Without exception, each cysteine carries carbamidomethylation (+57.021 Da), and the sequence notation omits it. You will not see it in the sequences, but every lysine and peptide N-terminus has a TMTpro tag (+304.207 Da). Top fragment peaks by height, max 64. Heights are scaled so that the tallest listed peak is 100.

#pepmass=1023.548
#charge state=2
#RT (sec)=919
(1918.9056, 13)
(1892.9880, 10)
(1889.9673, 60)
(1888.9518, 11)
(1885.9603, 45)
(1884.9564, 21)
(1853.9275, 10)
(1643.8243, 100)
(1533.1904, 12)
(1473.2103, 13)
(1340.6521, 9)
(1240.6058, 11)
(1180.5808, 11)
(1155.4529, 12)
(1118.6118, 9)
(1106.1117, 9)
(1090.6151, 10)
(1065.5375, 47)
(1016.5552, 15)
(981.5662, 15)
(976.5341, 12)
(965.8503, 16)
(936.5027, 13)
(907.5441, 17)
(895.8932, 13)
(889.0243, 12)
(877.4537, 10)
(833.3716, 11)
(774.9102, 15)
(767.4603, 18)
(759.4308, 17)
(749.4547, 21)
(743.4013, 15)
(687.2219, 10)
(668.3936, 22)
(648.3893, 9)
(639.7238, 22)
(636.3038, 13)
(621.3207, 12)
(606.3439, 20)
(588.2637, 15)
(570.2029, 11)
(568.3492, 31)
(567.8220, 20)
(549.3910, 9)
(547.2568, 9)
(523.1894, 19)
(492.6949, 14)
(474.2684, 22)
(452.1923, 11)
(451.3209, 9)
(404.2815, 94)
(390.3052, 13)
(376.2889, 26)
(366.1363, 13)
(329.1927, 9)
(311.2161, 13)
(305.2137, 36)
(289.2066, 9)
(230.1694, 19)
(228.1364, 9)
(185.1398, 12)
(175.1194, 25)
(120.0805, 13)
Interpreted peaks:
  175.1194 y1 +R
  474.2684 y4 +GEI
  936.5027 y8
  1065.5375 y9 +E
  1180.5808 y10 +D
  404.2815 b1 +V
  668.3936 b3 +YT
  767.4603 b4 +V
  981.5662 b6 +VD
  749.4547 b4-H2O
  376.2889 a1
  523.1894 internal-DEMF
  120.0805 imm F
  305.2137 cleaved tag
Assignment: VYTVVDEMFLAGEIR - 0.99
Modified residues: only the fixed ones | Formula: C87[13C]7H149N19[15N]2O27S | Calculated monoisotopic mass: 2045.0828 Da | Intensity explained: 32% | Backbone bonds with an ion: 8 of 14 | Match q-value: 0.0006 | Order taken from the database: Y2-T3, M8-A11, G12-I14

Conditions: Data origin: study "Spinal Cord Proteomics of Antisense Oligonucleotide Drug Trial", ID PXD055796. Biological source: Homo sapiens. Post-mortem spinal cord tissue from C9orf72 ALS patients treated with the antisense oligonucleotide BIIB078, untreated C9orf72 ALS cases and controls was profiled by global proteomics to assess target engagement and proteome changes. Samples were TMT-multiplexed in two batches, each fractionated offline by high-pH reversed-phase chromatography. Sample conditions: run type: fraction series; material: spinal cord tissue; extract: high-pH reversed-phase peptide fraction; fraction: 87. Digestion: trypsin. The spectra come from Orbitrap Astral, and fragmentation was by HCD.